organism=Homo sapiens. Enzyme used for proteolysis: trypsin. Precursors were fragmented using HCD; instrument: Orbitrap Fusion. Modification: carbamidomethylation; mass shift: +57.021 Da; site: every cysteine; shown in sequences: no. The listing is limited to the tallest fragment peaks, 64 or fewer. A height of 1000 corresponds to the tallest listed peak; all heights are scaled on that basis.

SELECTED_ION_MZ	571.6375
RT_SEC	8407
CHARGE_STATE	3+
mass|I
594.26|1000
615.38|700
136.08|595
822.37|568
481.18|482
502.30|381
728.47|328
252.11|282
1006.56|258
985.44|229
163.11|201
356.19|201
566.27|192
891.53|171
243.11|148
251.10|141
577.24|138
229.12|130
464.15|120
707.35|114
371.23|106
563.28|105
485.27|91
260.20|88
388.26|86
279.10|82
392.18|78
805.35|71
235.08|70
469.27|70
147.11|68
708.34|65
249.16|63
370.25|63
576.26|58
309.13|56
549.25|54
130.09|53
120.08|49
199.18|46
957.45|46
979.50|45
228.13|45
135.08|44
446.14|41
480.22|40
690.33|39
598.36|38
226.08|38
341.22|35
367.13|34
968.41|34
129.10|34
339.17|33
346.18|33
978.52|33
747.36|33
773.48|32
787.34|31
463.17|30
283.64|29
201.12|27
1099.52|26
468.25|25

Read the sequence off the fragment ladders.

The neutral mass is 1711.891 Da for the 3+ precursor at m/z 571.6375.

With water plus a proton (19.018) as the starting point, the y ladder from the C-terminus reads:
y1 147.11: +128.09 = K
y2 260.20: +113.09 = L/I
y3 388.26: +128.06 = Q
y4 502.30: +114.04 = N
y5 615.38: +113.08 = L/I
y6 728.47: +113.09 = L/I
y7 891.53: +163.06 = Y
y8 1006.56: +115.03 = D
Final y -> MH+: 706.34 = a stretch of undetermined residues

From the N-terminus, the b series, with one proton (1.007) as its origin:
b2 252.11: +251.10 = a mass that would fit H + N
b3 309.13: +57.02 = G
b5 481.18: +172.05 = a mass that would fit D + G
b6 594.26: +113.08 = L/I
b7 707.35: +113.09 = L/I
b8 822.37: +115.02 = D
b9 985.44: +163.07 = Y

So far the sequence reads <gap 251.10>G<gap 172.05>LLDYLLNQLK, with masses in place of the unread parts. Any L could be I.

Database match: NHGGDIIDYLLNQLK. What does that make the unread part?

- NH: calculated 251.102, observed 251.10
- GD: calculated 172.048, observed 172.05
The peptide's calculated mass is 1711.889 Da.

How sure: 0.99
Assigned peaks: 129.10 is y1-H2O, 130.09 is y1-NH3, 136.08 is imm(Y), 147.11 is y1, 201.12 is int DI-CO, 228.13 is int LN, 229.12 is int DI, 235.08 is b2-NH3, 243.11 is int NQ, 251.10 is int DY-CO, 252.11 is b2, 260.20 is y2, 279.10 is int DY, 309.13 is b3, 341.22 is int LLN, 356.19 is int LNQ, 367.13 is int HGGD, 370.25 is y3-H2O, 371.23 is y3-NH3, 388.26 is y3, 392.18 is int IDY, 463.17 is b5-H2O, 464.15 is b5-NH3, 469.27 is int LLNQ, 481.18 is b5, 485.27 is y4-NH3, 502.30 is y4, 566.27 is a6, 576.26 is b6-H2O, 577.24 is b6-NH3, 594.26 is b6, 598.36 is y5-NH3, 615.38 is y5, 707.35 is b7, 728.47 is y6, 805.35 is b8-NH3, 822.37 is b8, 891.53 is y7, 957.45 is a9, 968.41 is b9-NH3, 985.44 is b9, 1006.56 is y8